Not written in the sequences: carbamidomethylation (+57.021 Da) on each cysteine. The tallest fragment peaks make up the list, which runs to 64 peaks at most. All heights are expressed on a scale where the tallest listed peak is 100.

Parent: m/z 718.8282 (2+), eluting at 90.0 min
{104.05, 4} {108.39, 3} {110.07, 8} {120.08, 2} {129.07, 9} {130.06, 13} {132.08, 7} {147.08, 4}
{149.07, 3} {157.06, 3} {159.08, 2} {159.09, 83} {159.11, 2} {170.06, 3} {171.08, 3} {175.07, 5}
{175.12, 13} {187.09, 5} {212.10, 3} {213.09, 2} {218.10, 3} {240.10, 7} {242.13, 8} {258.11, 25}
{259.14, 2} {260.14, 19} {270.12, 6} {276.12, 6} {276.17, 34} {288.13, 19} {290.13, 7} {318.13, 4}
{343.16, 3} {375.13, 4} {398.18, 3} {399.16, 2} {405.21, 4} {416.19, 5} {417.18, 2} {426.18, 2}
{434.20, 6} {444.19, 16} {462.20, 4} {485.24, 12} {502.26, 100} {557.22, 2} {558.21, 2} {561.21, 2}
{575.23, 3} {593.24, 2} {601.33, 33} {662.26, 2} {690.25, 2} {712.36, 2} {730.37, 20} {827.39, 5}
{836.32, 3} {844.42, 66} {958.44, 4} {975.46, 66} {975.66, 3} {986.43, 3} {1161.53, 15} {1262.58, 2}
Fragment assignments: 104.05 imm(M), 147.08 a2, 157.06 b2-18, 159.09 imm(W), 175.07 b2, 175.12 y1, 258.11 b3-18, 259.14 y2-17, 260.14 internal-TW-28, 270.12 internal-TW-18, 276.12 b3, 276.17 y2, 288.13 internal-TW, 290.13 internal-WM-28, 318.13 internal-WM, 343.16 internal-NEV, 375.13 internal-MNE, 405.21 y3, 434.20 a4, 444.19 b4-18, 462.20 b4, 485.24 y4-17, 502.26 y4, 561.21 internal-WMNE, 575.23 b5-18, 593.24 b5, 601.33 y5, 690.25 b6-17, 712.36 y6-18, 730.37 y6, 827.39 y7-17, 836.32 b7, 844.42 y7, 958.44 y8-17, 975.46 y8, 1161.53 y9, 1262.58 y10
Candidates, best first:
1. SSTWMNEVPETR - 99%
Molecular formula: C60H93N17O22S; Calculated mass: 1435.6402 Da; Intensity explained: 85%; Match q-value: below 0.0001; Protein: Pentacotripeptide-repeat region of PRORP domain-containing protein (LtaPh_2904451, A0A640KL19); Neutral mass: 1435.642 Da

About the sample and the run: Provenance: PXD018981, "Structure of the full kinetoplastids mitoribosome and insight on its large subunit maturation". Organisms in this study: Leishmania tarentolae and Trypanosoma cruzi cruzi. The proteins were cleaved with trypsin. The fragmentation method was HCD, and the measurements were made on Q Exactive.